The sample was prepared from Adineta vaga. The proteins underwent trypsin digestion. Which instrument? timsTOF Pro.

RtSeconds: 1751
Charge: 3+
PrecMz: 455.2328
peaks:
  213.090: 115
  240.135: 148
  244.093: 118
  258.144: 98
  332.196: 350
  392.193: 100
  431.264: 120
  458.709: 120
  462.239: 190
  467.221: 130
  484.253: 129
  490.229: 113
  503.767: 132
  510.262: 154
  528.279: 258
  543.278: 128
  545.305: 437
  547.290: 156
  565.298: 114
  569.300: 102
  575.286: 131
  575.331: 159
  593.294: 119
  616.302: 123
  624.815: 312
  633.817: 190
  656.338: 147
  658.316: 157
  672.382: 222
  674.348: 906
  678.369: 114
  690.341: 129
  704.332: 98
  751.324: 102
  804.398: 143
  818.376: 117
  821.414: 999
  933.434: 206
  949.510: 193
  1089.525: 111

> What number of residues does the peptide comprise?
It contains 12 residues.

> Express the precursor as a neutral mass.
1362.677 Da, from (m/z − 1.00728) × 3.

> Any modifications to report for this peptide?
No, nothing to report.

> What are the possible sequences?
PETSKFENVGQK
Conf.: 0.99
Runners-up: nothing close

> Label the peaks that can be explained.
821.414 is y7 | 674.348 is y6 | 545.305 is y5 | 332.196 is y3 | 624.815 is y11-H2O++ | 528.279 is y5-NH3 | 933.434 is b8 | 949.510 is y8 | 633.817 is y11++ | 510.262 is y9-NH3++ | 656.338 is y6-H2O | 804.398 is y7-NH3 | 467.221 is b8++ | 690.341 is b6 | 543.278 is b5 | 431.264 is y4 | 458.709 is b8-NH3++ | 244.093 is int EN | 490.229 is int FENV | 1089.525 is b10 | 569.300 is y10++ | 258.144 is y2-NH3

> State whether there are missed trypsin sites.
Yes: after K5 (1 in all).

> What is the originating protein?
CS domain-containing protein (XAT740_LOCUS40476, A0A815U6K0, Adineta ricciae), residues 69 to 80; it is shared, with other genes numbering 1.